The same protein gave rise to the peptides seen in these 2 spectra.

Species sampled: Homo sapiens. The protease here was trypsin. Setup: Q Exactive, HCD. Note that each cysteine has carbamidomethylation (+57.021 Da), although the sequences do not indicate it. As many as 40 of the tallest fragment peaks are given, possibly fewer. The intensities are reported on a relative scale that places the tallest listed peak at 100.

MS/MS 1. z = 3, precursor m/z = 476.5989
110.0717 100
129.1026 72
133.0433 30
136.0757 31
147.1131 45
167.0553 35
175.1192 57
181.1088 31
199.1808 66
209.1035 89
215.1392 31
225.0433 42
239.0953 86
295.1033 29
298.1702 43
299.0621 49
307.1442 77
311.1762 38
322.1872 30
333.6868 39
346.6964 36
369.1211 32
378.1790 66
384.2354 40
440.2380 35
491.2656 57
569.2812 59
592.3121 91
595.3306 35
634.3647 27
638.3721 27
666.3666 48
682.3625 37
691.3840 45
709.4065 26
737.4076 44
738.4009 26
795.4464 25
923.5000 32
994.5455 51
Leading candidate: IRNPNAAVTLACK
P(correct): 0.99
Fragment assignments: 129.10 -> y1-H2O, 133.04 -> imm(C(cam)), 147.11 -> y1, 298.17 -> b5 2+, 307.14 -> y2, 333.69 -> b6 2+, 378.18 -> y3, 384.24 -> b3, 491.27 -> y4, 592.31 -> y5, 595.33 -> b5, 638.37 -> a6, 666.37 -> b6, 691.38 -> y6, 709.41 -> a7, 737.41 -> b7

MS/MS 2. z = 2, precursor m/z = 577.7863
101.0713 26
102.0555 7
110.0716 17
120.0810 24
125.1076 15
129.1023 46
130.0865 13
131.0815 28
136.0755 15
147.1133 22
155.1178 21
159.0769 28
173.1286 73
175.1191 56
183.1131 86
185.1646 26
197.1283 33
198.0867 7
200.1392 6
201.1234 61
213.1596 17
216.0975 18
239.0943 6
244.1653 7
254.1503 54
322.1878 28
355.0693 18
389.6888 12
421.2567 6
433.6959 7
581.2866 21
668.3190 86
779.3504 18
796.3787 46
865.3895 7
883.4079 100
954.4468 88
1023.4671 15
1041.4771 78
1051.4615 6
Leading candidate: LSASQSCVFR
P(correct): 0.99
Fragment assignments: 101.07 -> imm(Q), 120.08 -> imm(F), 131.08 -> int. SA-CO, 159.08 -> int. SA, 173.13 -> a2, 175.12 -> y1, 183.11 -> b2-H2O, 198.09 -> int. SQ-H2O, 201.12 -> b2, 216.10 -> int. SQ, 244.17 -> a3, 254.15 -> b3-H2O, 322.19 -> y2, 389.69 -> y6-H2O 2+, 421.26 -> y3, 433.70 -> y7-NH3 2+, 581.29 -> y4, 668.32 -> y5, 779.35 -> y6-NH3, 796.38 -> y6, 883.41 -> y7, 954.45 -> y8, 1023.47 -> y9-H2O, 1041.48 -> y9

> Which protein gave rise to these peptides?
DNA excision repair protein ERCC-6 (ERCC6, Q03468).

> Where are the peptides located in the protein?
IRNPNAAVTLACK (651-663), LSASQSCVFR (1458-1467).

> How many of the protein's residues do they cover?
Together they cover 23 out of 1493 residues (2%).